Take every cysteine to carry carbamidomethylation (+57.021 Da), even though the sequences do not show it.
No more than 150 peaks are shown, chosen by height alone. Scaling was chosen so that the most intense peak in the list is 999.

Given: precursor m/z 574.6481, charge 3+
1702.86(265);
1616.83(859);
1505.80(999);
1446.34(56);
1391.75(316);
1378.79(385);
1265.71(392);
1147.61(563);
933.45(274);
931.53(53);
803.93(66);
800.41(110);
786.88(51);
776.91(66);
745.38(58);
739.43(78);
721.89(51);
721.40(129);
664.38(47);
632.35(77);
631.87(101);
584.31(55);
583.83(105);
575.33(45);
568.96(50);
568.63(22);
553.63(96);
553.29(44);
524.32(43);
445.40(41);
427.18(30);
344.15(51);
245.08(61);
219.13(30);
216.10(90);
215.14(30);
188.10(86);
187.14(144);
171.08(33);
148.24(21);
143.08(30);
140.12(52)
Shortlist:
#1 DEVLVSPVQQRPQAR (0.90)
Calculated mass: 1720.9220 Da
Error: +0.3 ppm
Intensity explained: 17%
Cleavages seen: 4 of 14
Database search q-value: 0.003
Protein: Boundary element associated factor (BEAF-32, Q94513)
Residues the ladder does not order: D1-E2, S6-R15
Fragment assignments: y10^2+ at 583.83 | y11 +V at 1265.71 | y12 +L at 1378.79 | y13^2+ +V at 739.43 | b2 +DE at 245.08

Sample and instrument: The sample material stems from Drosophila melanogaster. Conditions of this sample: strain: S2 cells; material: nuclear extract; extract: immunoprecipitation eluate. The digestion used trypsin. Tandem mass spectra were obtained on Orbitrap Fusion Lumos.